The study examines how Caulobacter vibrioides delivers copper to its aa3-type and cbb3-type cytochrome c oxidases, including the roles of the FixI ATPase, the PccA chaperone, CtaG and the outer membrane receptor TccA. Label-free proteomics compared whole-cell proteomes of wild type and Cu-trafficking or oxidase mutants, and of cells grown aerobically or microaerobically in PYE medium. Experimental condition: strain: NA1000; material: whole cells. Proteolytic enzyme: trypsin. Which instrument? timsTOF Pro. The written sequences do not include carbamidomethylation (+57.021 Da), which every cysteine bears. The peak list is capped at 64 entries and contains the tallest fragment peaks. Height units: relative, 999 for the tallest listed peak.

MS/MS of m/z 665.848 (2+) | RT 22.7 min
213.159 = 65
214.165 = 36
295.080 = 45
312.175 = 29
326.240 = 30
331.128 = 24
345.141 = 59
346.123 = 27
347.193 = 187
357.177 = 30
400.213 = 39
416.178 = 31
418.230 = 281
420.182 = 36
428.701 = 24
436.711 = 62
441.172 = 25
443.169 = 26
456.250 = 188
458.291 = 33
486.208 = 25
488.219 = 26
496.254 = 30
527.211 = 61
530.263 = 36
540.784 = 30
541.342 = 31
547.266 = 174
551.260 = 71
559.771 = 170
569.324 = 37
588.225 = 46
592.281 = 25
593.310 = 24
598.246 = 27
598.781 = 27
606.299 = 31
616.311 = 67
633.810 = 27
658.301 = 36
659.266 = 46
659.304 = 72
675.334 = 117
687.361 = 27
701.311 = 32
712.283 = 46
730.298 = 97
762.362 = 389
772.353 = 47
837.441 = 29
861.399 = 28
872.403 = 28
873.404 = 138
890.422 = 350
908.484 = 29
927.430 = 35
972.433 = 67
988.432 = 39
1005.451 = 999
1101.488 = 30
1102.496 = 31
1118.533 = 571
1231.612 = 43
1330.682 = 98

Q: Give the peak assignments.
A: [(347.193, "y_3 +AEK"), (418.230, "y_4 +A"), (547.266, "y_5 +E"), (675.334, "y_6 +Q"), (762.362, "y_7 +S"), (890.422, "y_8 +Q"), (1005.451, "y_9 +D"), (1118.533, "y_10 +I"), (559.771, "y_10^2"), (1231.612, "y_11 +L"), (616.311, "y_11^2"), (213.159, "b_2 +VL"), (326.240, "b_3 +I"), (569.324, "b_5 +DQ"), (400.213, "y_4-18"), (658.301, "y_6-17"), (872.403, "y_8-18"), (873.404, "y_8-17"), (436.711, "y_8-18^2"), (988.432, "y_9-17"), (1101.488, "y_10-17"), (551.260, "y_10-17^2"), (1330.682, "precursor"), (345.141, "int(SQE)"), (357.177, "int(IDQ)"), (416.178, "int(SQEA)"), (1102.496, "y_10-17 isotope")]

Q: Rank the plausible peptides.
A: VLIDQSQEAAEK
ID confidence: 0.99
Also possible: nothing close

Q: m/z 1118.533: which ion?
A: m/z 1118.533 = y_10; the last 10 residues (IDQSQEAAEK), charge 1+.

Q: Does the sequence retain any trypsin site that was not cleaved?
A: Missed sites: 0.

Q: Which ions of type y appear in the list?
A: y3, y4, y5, y6, y7, y8, y9, y10 and y11.

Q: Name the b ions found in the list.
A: b2, b3 and b5.